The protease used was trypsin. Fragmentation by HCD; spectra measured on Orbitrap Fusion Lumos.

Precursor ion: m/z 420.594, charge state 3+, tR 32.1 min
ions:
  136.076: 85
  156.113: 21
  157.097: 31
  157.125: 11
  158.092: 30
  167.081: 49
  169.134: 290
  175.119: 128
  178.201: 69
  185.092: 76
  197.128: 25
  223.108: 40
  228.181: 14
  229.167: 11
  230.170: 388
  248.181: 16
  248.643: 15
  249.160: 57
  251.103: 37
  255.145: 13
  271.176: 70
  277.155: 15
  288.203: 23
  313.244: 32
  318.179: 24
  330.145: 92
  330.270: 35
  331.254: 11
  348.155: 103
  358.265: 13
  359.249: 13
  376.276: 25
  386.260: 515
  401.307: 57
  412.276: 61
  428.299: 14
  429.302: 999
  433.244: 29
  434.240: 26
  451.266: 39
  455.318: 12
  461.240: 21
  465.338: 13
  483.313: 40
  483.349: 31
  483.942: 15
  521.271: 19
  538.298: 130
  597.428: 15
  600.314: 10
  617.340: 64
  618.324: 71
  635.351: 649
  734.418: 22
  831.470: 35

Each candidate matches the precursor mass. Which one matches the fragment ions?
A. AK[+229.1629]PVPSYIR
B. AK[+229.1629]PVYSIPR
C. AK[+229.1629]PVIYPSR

A
Matched b and y ions by option: 9 for A, 6 for B and 6 for C.

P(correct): 99%
Peak identities:
y1: 175.119
y2: 288.203
y3: 451.266
y4: 538.298
y5: 635.351
y5²⁺: 318.179
y6: 734.418
y7: 831.470
b2: 429.302
y1-NH3: 158.092
y2-NH3: 271.176
y3-NH3: 434.240
y4-NH3: 521.271
y5-H2O: 617.340
y5-NH3: 618.324
b2-NH3: 412.276
a2: 401.307
int PS-CO: 157.097
int PS-H2O: 167.081
int PV-CO: 169.134
int PS: 185.092
int PV: 197.128
int SY-CO: 223.108
int YI-CO: 249.160
int SY: 251.103
int YI: 277.155
int PSY-H2O: 330.145
int PSY: 348.155
int K[+229.1629]P: 455.318
int PSYI: 461.240
Y immonium: 136.076
cleaved tag: 230.170